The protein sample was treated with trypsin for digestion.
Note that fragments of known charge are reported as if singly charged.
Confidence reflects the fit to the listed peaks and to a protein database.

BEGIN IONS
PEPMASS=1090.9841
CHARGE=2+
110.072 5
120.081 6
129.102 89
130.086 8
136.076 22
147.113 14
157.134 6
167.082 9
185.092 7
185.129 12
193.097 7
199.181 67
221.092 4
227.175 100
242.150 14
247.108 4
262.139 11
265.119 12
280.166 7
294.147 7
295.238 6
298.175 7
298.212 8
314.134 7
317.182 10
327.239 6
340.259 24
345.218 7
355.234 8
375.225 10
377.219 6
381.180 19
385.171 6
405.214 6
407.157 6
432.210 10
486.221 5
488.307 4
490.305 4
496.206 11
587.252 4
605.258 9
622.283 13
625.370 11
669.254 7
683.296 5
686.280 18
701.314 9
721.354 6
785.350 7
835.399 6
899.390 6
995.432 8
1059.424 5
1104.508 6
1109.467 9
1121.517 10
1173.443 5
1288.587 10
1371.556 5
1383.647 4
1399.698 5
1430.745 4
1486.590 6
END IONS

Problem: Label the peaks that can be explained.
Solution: 147.113 = y1, 294.147 = y2, 381.180 = y3, 496.206 = y4, 686.280 = y5, 785.350 = y6, 899.390 = y7, 1059.424 = y8, 227.175 = b2, 340.259 = b3, 129.102 = y1-H2O, 130.086 = y1-NH3, 317.182 = y3-CH4SO, 432.210 = y4-CH4SO, 622.283 = y5-CH4SO, 669.254 = y5-NH3, 721.354 = y6-CH4SO, 835.399 = y7-CH4SO, 1109.467 = y9-CH4SO, 1371.556 = y11-CH4SO, 1486.590 = y12-CH4SO, 199.181 = a2, 157.134 = int(LA-CO), 185.129 = int(LA), 193.097 = int(GY-CO), 221.092 = int(GY), 242.150 = int(LAG), 298.212 = int(LLA), 355.234 = int(LLAG), 405.214 = int(LAGY), 407.157 = int(AGYD), 120.081 = imm F, 136.076 = imm Y

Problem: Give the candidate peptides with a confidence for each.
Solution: {"LLLAGYDDFNC[Carbamidomethyl]NVW[Trp->Kynurenin]DSM[Oxidation]K": "90%"}

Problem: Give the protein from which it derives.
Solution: Guanine nucleotide-binding protein subunit beta-1 (LOC118281899, A0A2H1WJ95, Spodoptera frugiperda), residues 287 to 304 (other genes whose proteins hold it: 1).